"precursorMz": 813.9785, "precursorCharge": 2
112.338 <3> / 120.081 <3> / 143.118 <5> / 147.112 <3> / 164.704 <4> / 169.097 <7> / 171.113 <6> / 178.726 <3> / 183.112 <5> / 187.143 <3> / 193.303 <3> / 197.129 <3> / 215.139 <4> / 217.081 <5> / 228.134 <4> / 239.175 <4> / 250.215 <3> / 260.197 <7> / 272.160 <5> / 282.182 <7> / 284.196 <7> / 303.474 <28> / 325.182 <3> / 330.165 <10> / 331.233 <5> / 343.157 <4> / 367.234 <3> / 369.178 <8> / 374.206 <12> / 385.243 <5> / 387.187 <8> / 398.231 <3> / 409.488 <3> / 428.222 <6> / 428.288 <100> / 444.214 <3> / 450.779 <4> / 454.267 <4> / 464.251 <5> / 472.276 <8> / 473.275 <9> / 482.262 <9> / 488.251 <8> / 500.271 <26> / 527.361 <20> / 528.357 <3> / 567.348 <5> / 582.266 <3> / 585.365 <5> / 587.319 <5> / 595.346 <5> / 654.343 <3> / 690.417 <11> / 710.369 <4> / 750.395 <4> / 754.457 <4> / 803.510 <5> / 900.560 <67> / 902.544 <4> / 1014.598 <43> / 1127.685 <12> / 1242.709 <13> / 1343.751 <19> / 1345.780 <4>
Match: LGITDINPLYVPALK (very strong)
Modifications: none
Theoretical neutral mass: 1625.9392 Da
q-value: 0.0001
Protein: Cysteine protease (Atg4a, Q9VPW2)
Protein positions: 223-237
Taxon: Drosophila melanogaster
Neutral mass: 1625.942 Da
Stretches of unproven order: L1-G2
Annotated peaks:
147.112 → y1
260.197 → y2
331.233 → y3
428.288 → y4
527.361 → y5
690.417 → y6
803.510 → y7
900.560 → y8
450.779 → y8++
1014.598 → y9
1127.685 → y10
1242.709 → y11
1343.751 → y12
171.113 → b2
284.196 → b3
385.243 → b4
500.271 → b5
367.234 → b4-H2O
482.262 → b5-H2O
595.346 → b6-H2O
710.369 → b7-NH3
143.118 → a2
472.276 → a5
169.097 → internal PA
187.143 → internal IT-CO
197.129 → internal VP
215.139 → internal IT
217.081 → internal TD
228.134 → internal IN
272.160 → internal GIT
282.182 → internal PAL
330.165 → internal ITD
374.206 → internal PLY
387.187 → internal GITD
473.275 → internal PLYV
488.251 → internal NPLY

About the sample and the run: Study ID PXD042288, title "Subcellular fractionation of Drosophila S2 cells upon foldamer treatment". This sample is of Drosophila melanogaster origin. Sample details: material: cultured cells; medium: Schneider's Drosophila medium; time: 48 h. The enzyme used for digestion was trypsin. The instrument in this experiment was Q Exactive HF; ions were fragmented by HCD.